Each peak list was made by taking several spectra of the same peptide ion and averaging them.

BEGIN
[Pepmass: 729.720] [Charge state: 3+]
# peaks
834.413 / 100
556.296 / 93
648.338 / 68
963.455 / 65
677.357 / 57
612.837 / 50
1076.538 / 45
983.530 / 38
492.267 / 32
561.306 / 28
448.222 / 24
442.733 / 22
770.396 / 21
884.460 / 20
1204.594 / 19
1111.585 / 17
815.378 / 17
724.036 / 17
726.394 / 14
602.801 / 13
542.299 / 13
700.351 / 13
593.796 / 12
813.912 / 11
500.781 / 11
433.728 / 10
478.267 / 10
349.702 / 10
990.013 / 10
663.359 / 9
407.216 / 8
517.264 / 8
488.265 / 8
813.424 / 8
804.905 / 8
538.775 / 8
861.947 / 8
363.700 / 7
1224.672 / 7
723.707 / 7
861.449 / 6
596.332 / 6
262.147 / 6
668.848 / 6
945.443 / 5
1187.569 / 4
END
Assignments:
y(2) +SR	262.147
y(3) +W	448.222
y(4) +L	561.306
y(5) +S	648.338
y(6) +W	834.413
y(7) +E	963.455
y(8) +L	1076.538
y(8)^2	538.775
y(9) +Q	1204.594
y(9)^2	602.801
y(17)^2	990.013
b(7)	726.394
b(7)^2	363.700
b(8) +S	813.424
b(8)^2	407.216
b(9) +A	884.460
b(9)^2	442.733
b(10) +V	983.530
b(10)^2	492.267
b(11) +Q	1111.585
b(11)^2	556.296
b(12) +L	1224.672
b(12)^2	612.837
b(13)^2 +E	677.357
b(14)^2 +W	770.396
b(15)^2 +S	813.912
y(7)-H2O	945.443
y(9)-NH3	1187.569
y(9)-H2O^2	593.796
b(9)-H2O^2	433.728
b(13)-NH3^2	668.848
b(15)-H2O^2	804.905
b(16)-H2O^2	861.449
b(16)-NH3^2	861.947
precursor-H2O^3	723.707
precursor-NH3^3	724.036
internal-PISAVQ	596.332
Assignment: AHAVHPISAVQLEWSLWSR
How sure: firm, 99%
Elemental formula: C101H151N29O26 | Monoisotopic mass: 2186.1385 Da | Share of listed intensity explained: 90% | Bond coverage: 12 of 18 | Residues the ladder does not order: A1-H2, A3-I7, S18-R19

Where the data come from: This sample is of Zea mays origin. Precursor fragmentation: CID.